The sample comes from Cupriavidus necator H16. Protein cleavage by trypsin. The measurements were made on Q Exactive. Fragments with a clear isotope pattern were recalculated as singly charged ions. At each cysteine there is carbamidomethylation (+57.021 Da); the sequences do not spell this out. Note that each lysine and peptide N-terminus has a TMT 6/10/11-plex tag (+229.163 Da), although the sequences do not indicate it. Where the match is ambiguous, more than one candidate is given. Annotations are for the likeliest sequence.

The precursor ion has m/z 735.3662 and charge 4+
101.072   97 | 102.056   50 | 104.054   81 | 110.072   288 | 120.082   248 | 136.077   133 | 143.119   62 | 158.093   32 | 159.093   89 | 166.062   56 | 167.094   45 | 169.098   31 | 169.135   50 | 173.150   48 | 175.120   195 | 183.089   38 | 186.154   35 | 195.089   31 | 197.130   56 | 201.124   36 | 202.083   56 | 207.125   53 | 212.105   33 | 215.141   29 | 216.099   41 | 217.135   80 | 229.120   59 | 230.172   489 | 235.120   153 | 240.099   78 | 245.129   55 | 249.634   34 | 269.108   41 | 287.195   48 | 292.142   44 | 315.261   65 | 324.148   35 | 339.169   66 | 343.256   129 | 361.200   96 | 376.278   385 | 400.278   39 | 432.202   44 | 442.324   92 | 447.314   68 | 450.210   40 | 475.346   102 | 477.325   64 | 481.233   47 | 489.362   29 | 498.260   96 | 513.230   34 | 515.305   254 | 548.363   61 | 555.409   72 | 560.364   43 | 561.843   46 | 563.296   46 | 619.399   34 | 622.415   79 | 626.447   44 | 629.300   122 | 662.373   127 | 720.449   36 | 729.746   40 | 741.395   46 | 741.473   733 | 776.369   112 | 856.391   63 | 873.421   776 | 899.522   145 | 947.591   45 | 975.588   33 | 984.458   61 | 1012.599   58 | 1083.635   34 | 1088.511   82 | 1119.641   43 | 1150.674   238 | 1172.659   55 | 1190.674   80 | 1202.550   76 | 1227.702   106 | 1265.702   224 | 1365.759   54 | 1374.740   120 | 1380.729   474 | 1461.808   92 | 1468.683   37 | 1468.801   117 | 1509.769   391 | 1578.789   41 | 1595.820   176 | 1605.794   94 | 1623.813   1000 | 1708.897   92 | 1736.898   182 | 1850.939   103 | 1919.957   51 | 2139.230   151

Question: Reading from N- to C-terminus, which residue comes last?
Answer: Arginine, i.e. R.

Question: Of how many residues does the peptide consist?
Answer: 20 residues.

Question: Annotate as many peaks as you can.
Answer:
101.072: imm Q
102.056: imm E
104.054: imm M
110.072: imm H
120.082: imm F
158.093: y1-NH3
159.093: imm W
175.120: y1
201.124: internal LD-CO
202.083: internal NS
216.099: internal SQ
217.135: internal PF-CO
229.120: internal LD
230.172: cleaved tag
245.129: internal PF
249.634: y3^2
269.108: internal MH
287.195: b1
324.148: internal HW
361.200: y2
400.278: b2
481.233: y3-NH3
498.260: y3
513.230: internal PFMH
515.305: b3
629.300: y4
662.373: b4
776.369: y5
856.391: y6-NH3
873.421: y6
984.458: y7-NH3
1088.511: y8
1150.674: b6
1202.550: y9
1265.702: b7
1380.729: b8
1509.769: b9
1595.820: a10
1605.794: b10-H2O
1623.813: b10
1708.897: a11
1736.898: b11
1850.939: b12
1919.957: b13-H2O

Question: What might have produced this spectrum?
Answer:
#1 GLDFMKDDENINSQPFMHWR [confident]